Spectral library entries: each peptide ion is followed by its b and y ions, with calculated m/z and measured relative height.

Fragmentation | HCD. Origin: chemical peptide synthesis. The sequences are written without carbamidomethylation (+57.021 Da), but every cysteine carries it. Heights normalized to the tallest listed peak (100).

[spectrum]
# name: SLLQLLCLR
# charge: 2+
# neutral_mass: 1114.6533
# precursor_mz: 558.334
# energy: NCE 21
[175.119,25] (y1),
[201.123,57] (b2),
[288.203,22] (y2),
[314.207,29] (b3),
[401.734,6] (y6^2),
[442.266,16] (b4),
[448.234,47] (y3),
[458.276,100] (y7^2),
[514.818,5] (y8^2),
[555.350,22] (b5),
[561.318,53] (y4),
[668.434,15] (b6),
[674.402,54] (y5),
[802.460,68] (y6),
[828.465,12] (b7),
[915.544,51] (y7),
[941.549,10] (b8)

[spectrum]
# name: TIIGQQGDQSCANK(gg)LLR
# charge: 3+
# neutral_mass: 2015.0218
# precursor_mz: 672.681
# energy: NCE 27
[175.119,19] (y1),
[215.139,75] (b2),
[288.203,11] (y2),
[328.223,8] (b3),
[385.245,3] (b4),
[401.287,14] (y3),
[494.771,3] (y7^2),
[513.303,3] (b5),
[538.287,3] (y8^2),
[602.317,3] (y9^2),
[641.362,2] (b6),
[643.425,7] (y4),
[659.830,4] (y10^2),
[688.341,19] (y11^2),
[752.370,20] (y12^2),
[757.468,18] (y5),
[808.378,11] (b14^2),
[813.410,2] (b8),
[816.400,8] (y13^2),
[828.505,16] (y6),
[844.910,78] (y14^2),
[901.452,100] (y15^2),
[988.536,16] (y7),
[1075.568,24] (y8),
[1203.626,9] (y9),
[1318.653,4] (y10),
[1375.675,12] (y11),
[1503.733,3] (y12)

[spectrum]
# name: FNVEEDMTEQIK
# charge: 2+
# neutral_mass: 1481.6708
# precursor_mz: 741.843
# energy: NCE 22
[147.113,17] (y1),
[260.197,9] (y2),
[262.119,100] (b2),
[361.187,42] (b3),
[388.255,10] (y3),
[490.230,21] (b4),
[517.298,14] (y4),
[611.287,20] (y10^2),
[618.346,31] (y5),
[619.272,9] (b5),
[668.308,9] (y11^2),
[734.299,3] (b6),
[749.386,17] (y6),
[864.413,42] (y7),
[993.456,72] (y8),
[1122.498,93] (y9),
[1221.567,72] (y10),
[1223.489,7] (b10),
[1335.610,3] (y11),
[1336.573,12] (b11)

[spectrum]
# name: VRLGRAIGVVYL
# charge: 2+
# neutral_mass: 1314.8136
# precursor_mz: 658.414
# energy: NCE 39
[132.102,15] (y1),
[256.177,26] (b2),
[295.165,100] (y2),
[327.214,14] (b6^2),
[369.261,4] (b3),
[383.756,7] (b7^2),
[394.234,4] (y3),
[412.267,52] (b8^2),
[426.282,2] (b4),
[461.801,74] (b9^2),
[511.335,69] (b10^2),
[582.383,5] (b5),
[592.867,26] (b11^2),
[608.880,12] (y11^2),
[653.421,4] (b6),
[766.505,6] (b7),
[823.526,8] (b8),
[922.594,12] (b9),
[947.567,24] (y9),
[1021.663,8] (b10),
[1060.651,37] (y10)

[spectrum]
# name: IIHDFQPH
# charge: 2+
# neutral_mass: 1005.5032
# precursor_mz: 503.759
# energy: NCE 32
[156.077,23] (y1),
[227.175,3] (b2),
[240.134,4] (b4^2),
[253.130,51] (y2),
[364.234,10] (b3),
[377.698,1] (b6^2),
[381.188,2] (y3),
[390.675,100] (y6^2),
[447.217,14] (y7^2),
[479.261,4] (b4),
[626.330,3] (b5),
[643.283,22] (y5),
[754.388,5] (b6),
[780.342,25] (y6),
[893.426,2] (y7)

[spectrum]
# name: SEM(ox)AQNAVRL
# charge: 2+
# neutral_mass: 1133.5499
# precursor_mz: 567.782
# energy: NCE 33
[132.102,2] (y1),
[217.082,30] (b2),
[288.203,31] (y2),
[350.709,1] (y6^2),
[364.117,25] (b3),
[387.271,15] (y3),
[435.154,8] (b4),
[458.309,26] (y4),
[459.745,6] (y8^2),
[563.213,1] (b5),
[572.352,59] (y5),
[700.410,65] (y6),
[748.293,2] (b7),
[771.447,100] (y7),
[918.483,29] (y8)

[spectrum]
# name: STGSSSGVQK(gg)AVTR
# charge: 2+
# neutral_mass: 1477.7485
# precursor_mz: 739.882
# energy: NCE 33
[175.119,22] (y1),
[189.087,20] (b2),
[246.108,9] (b3),
[276.167,30] (y2),
[375.235,20] (y3),
[446.272,46] (y4),
[645.842,33] (y12^2),
[688.410,51] (y5),
[791.353,24] (b9),
[816.469,100] (y6),
[915.537,23] (y7),
[972.559,96] (y8),
[1059.591,94] (y9),
[1146.623,62] (y10),
[1233.655,14] (y11),
[1290.676,39] (y12)

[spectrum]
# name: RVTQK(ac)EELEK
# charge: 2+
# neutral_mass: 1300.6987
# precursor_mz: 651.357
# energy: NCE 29
[147.113,60] (y1),
[256.177,5] (b2),
[276.155,39] (y2),
[328.198,11] (b5^2),
[357.224,6] (b3),
[389.239,29] (y3),
[392.719,17] (b6^2),
[457.241,28] (b7^2),
[485.283,14] (b4),
[513.783,5] (b8^2),
[518.282,18] (y4),
[578.304,3] (b9^2),
[647.325,5] (y5),
[655.389,24] (b5),
[784.431,41] (b6),
[817.430,8] (y6),
[913.474,100] (b7),
[945.489,1] (y7),
[1026.558,70] (b8),
[1046.536,4] (y8),
[1145.605,3] (y9),
[1155.600,86] (b9)

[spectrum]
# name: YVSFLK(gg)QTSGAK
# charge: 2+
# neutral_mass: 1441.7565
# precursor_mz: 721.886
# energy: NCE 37
[147.113,27] (y1),
[218.150,12] (y2),
[263.139,81] (b2),
[275.171,28] (y3),
[350.171,34] (b3),
[362.203,49] (y4),
[417.227,6] (y7^2),
[463.251,87] (y5),
[473.769,20] (y8^2),
[497.239,3] (b4),
[547.304,8] (y9^2),
[590.820,4] (y10^2),
[591.310,85] (y6),
[833.448,100] (y7),
[946.532,59] (y8),
[1093.600,23] (y9),
[1180.632,73] (y10),
[1279.700,5] (y11)

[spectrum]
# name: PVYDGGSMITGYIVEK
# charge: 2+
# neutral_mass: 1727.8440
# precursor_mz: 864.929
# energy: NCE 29
[147.113,14] (y1),
[197.128,100] (b2),
[276.155,20] (y2),
[360.192,28] (b3),
[375.224,27] (y3),
[475.219,38] (b4),
[488.308,21] (y4),
[532.240,5] (b5),
[589.262,6] (b6),
[651.371,7] (y5),
[676.294,8] (b7),
[708.393,23] (y6),
[766.869,8] (y14^2),
[807.334,10] (b8),
[809.440,48] (y7),
[816.403,2] (y15^2),
[920.418,10] (b9),
[922.524,24] (y8),
[1021.466,5] (b10),
[1053.565,20] (y9),
[1078.487,10] (b11),
[1140.597,14] (y10),
[1197.618,15] (y11),
[1241.551,12] (b12),
[1254.640,38] (y12),
[1354.635,6] (b13),
[1369.667,34] (y13),
[1453.703,2] (b14),
[1532.730,48] (y14),
[1631.799,4] (y15)

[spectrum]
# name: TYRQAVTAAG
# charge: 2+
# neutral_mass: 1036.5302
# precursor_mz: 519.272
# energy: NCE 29
[147.076,83] (y2),
[218.114,20] (y3),
[265.118,2] (b2),
[310.661,7] (b5^2),
[319.161,14] (y4),
[360.195,14] (b6^2),
[387.217,2] (y8^2),
[410.719,49] (b7^2),
[418.230,6] (y5),
[421.219,8] (b3),
[446.238,62] (b8^2),
[481.756,15] (b9^2),
[549.278,5] (b4),
[620.315,28] (b5),
[719.383,72] (b6),
[773.426,7] (y8),
[820.431,54] (b7),
[891.468,100] (b8)